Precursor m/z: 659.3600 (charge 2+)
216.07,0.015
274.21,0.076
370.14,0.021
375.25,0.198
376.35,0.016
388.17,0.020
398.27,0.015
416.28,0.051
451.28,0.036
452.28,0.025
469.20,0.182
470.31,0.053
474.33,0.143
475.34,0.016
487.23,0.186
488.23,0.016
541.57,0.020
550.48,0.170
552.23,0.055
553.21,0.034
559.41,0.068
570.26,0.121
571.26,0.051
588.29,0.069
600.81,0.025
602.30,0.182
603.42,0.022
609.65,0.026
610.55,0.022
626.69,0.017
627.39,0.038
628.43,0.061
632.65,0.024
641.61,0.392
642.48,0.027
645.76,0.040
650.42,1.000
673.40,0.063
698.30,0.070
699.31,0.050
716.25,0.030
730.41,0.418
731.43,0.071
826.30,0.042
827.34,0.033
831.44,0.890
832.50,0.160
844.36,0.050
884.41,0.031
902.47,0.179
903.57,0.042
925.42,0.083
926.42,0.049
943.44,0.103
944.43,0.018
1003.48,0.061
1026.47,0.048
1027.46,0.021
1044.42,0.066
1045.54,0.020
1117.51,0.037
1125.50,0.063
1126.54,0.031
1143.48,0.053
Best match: VTNTATGAQVTVR - high
Molecular formula: C54H96N18O20 | Theoretical neutral mass: 1316.7048 Da | Matched intensity: 81% | Cleavages seen: 11 of 12 | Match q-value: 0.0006 | Observed mass: 1316.705 Da | Order not shown by the fragments: V1-T2
Peak assignments: 274.21 [y2]; 375.25 [y3]; 376.35 [y3+i]; 398.27 [b4-18]; 469.20 [b5-18]; 474.33 [y4]; 475.34 [y4+i]; 487.23 [b5]; 488.23 [b5+i]; 550.48 [y11-18^2]; 559.41 [y11^2]; 570.26 [b6-18]; 588.29 [b6]; 602.30 [y5]; 603.42 [y5+i]; 627.39 [b7-18]; 650.42 [p-18^2]; 673.40 [y6]; 698.30 [b8-18]; 716.25 [b8]; 730.41 [y7]; 731.43 [y7+i]; 826.30 [b9-18]; 831.44 [y8]; 832.50 [y8+i]; 844.36 [b9]; 884.41 [y9-18]; 902.47 [y9]; 903.57 [y9+i]; 925.42 [b10-18]; 943.44 [b10]; 944.43 [b10+i]; 1003.48 [y10]; 1026.47 [b11-18]; 1044.42 [b11]; 1045.54 [b11+i]; 1117.51 [y11]; 1125.50 [b12-18]; 1143.48 [b12]

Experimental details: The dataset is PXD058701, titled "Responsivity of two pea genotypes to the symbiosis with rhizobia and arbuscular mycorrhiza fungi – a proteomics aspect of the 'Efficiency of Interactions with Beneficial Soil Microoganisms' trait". Taxon: Lathyrus oleraceus. The study compares root proteome responses of a highly symbiotically responsive pea genotype (k-8274) and a low-responsive genotype (k-3358) grown in non-sterile soil. Plants were left uninoculated, given mineral nitrogen, inoculated with rhizobia, or co-inoculated with rhizobia and arbuscular mycorrhizal fungi, and roots were harvested after four weeks. This deposit holds only a subset of runs (control and rhizobia plus AMF). Roots ground frozen, phenol extraction with methanol/ammonium acetate precipitation, TCEP/iodoacetamide, trypsin digestion, C18 stage-tip cleanup; label-free nanoLC (PepMap C18) DDA on LTQ-Orbitrap XL. Experimental condition: strain: k-3358 (low responsive); material: root; treatment: Rhizobium leguminosarum bv. viciae RCAM 1026 + arbuscular mycorrhizal fungi; time: 4 weeks growth; medium: non-sterile soil. Proteolytic enzyme: trypsin. Fragmentation | CID. Expect fragment mass errors of up to 0.5 m/z.